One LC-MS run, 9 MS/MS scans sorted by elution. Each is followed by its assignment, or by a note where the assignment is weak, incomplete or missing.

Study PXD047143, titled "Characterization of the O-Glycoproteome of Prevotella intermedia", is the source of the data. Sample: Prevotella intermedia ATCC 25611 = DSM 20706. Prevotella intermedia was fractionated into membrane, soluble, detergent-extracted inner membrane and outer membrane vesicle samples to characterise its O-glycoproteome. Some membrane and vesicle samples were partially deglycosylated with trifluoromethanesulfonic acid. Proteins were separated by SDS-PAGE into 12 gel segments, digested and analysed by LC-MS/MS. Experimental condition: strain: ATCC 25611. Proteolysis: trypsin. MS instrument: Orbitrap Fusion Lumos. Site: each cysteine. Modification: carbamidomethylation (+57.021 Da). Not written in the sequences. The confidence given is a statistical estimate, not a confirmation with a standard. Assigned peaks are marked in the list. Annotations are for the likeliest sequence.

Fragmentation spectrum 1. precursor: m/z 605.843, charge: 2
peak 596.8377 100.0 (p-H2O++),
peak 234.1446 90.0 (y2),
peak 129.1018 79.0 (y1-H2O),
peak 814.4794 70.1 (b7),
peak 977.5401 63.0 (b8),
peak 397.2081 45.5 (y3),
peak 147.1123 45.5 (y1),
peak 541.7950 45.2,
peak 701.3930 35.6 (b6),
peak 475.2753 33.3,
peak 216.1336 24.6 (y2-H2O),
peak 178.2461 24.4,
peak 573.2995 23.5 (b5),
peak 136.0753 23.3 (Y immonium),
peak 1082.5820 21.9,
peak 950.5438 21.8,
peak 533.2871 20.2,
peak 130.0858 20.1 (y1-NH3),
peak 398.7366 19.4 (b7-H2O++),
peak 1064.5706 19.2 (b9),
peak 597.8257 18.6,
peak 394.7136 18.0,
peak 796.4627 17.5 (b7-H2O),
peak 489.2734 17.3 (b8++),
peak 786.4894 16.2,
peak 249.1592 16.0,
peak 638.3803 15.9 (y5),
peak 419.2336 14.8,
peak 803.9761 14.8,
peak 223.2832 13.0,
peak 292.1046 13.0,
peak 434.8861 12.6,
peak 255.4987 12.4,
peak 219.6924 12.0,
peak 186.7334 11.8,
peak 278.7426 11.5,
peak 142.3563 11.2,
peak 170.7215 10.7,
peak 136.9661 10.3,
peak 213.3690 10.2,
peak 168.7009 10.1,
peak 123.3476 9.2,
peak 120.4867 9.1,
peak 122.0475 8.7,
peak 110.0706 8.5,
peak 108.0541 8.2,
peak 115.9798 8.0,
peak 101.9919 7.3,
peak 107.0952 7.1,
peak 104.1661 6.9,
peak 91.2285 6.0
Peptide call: STREVKLYSK 0.99
Modifications: none; Calculated monoisotopic mass: 1209.6717 Da; Intensity explained: 60%; Bond coverage: 5 of 9; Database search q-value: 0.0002

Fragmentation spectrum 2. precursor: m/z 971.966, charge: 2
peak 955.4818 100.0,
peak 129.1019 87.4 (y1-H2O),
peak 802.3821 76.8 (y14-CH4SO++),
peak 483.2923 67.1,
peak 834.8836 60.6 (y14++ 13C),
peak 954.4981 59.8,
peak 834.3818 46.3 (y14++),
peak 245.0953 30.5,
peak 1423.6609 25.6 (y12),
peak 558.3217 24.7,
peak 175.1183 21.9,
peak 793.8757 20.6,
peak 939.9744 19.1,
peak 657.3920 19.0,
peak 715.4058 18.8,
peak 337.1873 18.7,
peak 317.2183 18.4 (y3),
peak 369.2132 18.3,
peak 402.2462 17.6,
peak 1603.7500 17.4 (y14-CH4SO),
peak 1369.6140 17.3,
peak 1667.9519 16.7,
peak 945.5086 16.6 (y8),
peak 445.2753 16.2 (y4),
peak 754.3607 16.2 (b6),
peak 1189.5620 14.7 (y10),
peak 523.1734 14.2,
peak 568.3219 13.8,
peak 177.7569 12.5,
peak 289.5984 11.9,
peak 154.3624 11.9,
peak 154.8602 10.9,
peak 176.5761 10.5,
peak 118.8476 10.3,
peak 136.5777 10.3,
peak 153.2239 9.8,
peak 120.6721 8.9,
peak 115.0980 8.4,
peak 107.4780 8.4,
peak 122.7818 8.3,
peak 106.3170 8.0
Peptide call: FKPM[+15.9949]SFEDEENKQVAK 0.90
Modifications: oxidation on M4; Calculated monoisotopic mass: 1941.9142 Da; Intensity explained: 39%; Bond coverage: 6 of 15; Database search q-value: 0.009

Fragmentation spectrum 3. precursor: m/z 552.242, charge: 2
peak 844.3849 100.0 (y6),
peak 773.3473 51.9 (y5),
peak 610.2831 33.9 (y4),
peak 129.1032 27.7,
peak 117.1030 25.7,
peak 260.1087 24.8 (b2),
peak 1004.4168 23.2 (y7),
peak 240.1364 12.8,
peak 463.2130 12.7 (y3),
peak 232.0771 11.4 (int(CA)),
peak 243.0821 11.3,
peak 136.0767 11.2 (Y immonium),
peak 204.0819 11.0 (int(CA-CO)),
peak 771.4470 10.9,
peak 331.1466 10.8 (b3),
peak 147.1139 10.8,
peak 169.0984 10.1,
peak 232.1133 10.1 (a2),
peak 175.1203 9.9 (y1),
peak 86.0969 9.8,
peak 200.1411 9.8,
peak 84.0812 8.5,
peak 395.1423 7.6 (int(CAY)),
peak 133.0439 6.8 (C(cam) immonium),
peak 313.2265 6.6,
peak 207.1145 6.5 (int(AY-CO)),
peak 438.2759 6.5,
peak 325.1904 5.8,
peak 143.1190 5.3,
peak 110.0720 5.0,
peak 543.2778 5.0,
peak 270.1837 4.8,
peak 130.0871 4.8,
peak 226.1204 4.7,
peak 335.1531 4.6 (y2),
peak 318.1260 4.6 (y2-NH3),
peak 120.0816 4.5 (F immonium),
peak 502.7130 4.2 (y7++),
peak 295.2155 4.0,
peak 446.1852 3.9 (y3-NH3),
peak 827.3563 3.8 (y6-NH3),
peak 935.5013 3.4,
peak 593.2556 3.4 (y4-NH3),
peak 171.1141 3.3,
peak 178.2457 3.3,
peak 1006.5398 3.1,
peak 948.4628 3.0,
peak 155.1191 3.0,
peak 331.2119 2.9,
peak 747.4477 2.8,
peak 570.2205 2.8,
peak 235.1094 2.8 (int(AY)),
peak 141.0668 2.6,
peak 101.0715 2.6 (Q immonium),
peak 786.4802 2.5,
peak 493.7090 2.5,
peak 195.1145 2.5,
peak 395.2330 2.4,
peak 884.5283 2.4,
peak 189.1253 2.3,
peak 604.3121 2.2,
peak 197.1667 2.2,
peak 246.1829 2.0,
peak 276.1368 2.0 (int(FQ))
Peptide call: VCAYFQCR 0.99
Modifications: only the fixed ones; Calculated monoisotopic mass: 1102.4688 Da; Intensity explained: 60%; Bond coverage: 7 of 7; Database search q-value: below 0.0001; Organism: Prevotella intermedia

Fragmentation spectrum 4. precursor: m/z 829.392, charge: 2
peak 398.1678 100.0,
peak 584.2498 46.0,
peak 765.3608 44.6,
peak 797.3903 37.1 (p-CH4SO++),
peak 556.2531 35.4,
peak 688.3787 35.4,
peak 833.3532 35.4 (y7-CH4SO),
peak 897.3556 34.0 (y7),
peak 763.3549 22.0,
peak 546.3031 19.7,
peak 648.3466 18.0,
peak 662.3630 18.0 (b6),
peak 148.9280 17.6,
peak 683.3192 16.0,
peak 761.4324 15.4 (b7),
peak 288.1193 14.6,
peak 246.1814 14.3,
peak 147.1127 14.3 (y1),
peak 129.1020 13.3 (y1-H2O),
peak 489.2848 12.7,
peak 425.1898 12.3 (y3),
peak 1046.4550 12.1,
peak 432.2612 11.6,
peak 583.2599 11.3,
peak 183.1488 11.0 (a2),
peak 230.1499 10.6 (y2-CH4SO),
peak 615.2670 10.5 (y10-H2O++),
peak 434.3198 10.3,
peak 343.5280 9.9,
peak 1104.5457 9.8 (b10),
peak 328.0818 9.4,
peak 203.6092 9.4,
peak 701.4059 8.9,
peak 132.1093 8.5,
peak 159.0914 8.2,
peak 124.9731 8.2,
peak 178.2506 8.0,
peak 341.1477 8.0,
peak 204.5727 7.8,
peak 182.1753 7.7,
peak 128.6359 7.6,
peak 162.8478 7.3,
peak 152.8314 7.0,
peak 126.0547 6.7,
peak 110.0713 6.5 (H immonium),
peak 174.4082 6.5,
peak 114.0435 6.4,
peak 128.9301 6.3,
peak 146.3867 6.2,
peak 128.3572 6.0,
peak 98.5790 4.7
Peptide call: LPLSHNVPMDEMM[+15.9949]K 0.45; or LPLSHNVPMDEM[+15.9949]MK 0.45
Localization is not certain.

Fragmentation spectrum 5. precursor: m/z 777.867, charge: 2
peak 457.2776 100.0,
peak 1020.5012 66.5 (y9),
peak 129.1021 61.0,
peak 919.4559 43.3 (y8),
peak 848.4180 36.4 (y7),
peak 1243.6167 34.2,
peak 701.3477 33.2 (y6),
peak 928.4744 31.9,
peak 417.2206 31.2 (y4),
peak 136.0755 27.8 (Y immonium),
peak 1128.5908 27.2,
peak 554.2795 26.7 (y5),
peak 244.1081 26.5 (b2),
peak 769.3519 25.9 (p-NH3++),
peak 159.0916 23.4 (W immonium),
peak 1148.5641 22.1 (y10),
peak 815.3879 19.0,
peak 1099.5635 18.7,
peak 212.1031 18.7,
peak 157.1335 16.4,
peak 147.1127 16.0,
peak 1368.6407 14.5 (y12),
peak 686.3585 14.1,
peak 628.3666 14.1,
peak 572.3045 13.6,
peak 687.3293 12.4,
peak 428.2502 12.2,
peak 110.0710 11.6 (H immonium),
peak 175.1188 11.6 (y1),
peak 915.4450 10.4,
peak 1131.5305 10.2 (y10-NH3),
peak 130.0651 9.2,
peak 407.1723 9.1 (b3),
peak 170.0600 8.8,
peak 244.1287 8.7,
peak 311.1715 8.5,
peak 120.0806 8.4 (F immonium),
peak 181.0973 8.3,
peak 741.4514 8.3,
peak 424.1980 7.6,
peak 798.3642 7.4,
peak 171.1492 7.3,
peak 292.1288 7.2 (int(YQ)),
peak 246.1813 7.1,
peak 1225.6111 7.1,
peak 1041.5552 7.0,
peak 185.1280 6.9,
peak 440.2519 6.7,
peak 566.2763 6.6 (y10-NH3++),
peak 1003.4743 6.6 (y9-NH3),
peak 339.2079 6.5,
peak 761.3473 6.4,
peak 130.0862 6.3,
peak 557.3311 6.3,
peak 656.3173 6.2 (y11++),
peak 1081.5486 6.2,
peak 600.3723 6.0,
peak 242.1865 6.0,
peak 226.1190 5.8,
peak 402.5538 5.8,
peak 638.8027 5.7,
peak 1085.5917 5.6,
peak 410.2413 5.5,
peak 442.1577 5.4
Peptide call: WGYQTAFFHGANR 0.99
Modifications: none; Calculated monoisotopic mass: 1553.7164 Da; Intensity explained: 43%; Bond coverage: 10 of 12; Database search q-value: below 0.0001

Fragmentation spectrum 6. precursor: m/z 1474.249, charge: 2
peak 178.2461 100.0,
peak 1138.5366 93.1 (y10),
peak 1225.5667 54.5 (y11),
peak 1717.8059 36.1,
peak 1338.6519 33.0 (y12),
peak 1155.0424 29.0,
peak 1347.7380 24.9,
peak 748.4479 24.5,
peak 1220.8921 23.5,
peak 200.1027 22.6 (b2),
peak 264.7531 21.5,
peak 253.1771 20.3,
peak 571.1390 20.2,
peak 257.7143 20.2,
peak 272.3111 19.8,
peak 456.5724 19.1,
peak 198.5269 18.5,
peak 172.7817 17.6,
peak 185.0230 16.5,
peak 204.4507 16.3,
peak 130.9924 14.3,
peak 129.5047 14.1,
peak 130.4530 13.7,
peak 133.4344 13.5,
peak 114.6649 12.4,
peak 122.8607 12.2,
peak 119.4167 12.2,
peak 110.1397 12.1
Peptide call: AQLVGIGHVNQLDTYLSPSEYTGSELR 0.60; or none of these 0.40

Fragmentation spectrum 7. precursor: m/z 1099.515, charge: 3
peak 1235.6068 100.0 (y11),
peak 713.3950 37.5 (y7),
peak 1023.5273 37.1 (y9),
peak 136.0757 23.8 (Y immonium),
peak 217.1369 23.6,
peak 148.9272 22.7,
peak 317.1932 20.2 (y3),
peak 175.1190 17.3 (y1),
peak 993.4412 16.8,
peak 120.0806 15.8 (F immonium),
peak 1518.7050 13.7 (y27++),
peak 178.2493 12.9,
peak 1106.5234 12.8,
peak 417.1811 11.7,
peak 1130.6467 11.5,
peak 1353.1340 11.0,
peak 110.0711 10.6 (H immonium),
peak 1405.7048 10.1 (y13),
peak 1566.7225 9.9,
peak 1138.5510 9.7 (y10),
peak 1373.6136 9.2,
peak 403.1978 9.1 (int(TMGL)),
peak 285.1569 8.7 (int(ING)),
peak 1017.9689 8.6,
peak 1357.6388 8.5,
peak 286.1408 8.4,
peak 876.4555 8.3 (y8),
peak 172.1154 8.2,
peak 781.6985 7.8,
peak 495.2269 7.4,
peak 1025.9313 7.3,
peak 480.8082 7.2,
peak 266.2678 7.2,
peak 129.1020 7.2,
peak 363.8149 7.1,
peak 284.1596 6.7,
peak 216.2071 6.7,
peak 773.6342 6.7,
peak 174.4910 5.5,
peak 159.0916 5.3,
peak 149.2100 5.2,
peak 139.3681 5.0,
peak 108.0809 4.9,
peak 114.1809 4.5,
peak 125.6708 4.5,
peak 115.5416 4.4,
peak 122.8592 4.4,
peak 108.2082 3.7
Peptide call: M[+15.9949]INGIGLFCHEFSHTMGLPDFYPIADAAR 0.75; or MINGIGLFCHEFSHTM[+15.9949]GLPDFYPIADAAR 0.15
Localization is not certain.

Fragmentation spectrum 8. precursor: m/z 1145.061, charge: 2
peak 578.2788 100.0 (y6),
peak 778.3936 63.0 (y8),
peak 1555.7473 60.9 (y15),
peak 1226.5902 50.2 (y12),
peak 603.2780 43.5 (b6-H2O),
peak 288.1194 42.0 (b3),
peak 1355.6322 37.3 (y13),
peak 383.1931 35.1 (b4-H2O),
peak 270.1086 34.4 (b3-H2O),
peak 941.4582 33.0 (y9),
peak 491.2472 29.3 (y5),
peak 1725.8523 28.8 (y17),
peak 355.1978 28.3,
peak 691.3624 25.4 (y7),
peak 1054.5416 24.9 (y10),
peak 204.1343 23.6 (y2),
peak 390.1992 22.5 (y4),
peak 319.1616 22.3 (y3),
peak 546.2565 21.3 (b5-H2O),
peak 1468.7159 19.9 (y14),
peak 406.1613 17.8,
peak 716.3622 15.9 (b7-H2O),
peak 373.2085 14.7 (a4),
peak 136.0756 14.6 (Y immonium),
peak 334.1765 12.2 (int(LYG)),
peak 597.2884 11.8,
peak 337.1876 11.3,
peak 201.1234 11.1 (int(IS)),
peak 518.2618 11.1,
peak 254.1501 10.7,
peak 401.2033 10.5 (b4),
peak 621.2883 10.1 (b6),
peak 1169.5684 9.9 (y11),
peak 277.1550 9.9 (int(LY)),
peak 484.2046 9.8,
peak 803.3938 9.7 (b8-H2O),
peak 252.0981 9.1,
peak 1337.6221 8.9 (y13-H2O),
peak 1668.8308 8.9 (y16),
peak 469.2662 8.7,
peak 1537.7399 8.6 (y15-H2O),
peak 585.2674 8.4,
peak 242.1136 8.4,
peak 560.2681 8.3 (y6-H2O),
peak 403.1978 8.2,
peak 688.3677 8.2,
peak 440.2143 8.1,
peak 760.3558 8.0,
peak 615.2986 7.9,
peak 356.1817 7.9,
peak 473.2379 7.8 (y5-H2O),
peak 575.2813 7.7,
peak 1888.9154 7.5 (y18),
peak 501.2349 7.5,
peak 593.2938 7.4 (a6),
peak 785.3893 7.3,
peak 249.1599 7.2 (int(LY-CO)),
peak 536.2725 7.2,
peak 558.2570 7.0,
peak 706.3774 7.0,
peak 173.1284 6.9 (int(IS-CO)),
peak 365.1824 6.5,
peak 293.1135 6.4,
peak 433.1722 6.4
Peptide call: EGTLYGISLEGDLYSISTADGK 0.99
Modifications: none; Calculated monoisotopic mass: 2288.1060 Da; Intensity explained: 79%; Bond coverage: 18 of 21; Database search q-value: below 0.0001

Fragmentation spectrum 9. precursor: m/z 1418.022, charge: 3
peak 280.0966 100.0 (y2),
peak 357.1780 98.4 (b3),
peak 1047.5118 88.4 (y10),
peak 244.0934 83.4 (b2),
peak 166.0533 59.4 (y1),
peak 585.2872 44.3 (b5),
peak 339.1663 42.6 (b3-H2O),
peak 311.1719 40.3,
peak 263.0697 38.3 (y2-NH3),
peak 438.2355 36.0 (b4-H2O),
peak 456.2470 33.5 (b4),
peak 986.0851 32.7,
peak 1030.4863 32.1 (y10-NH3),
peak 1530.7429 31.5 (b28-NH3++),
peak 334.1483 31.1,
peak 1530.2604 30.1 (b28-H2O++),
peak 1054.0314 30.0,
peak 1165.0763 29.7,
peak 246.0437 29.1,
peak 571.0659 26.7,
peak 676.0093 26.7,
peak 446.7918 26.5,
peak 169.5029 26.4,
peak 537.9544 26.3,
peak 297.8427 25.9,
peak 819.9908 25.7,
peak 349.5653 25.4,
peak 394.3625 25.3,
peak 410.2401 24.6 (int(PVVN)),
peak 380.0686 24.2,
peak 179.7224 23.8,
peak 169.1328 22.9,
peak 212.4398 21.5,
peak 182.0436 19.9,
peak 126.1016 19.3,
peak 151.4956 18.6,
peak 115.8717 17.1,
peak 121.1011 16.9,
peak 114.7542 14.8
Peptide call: ENIVELDEDKKAAMVSNLMVVLCSESATQPVVNSGTLNM[+15.9949] 0.60; or none of these 0.40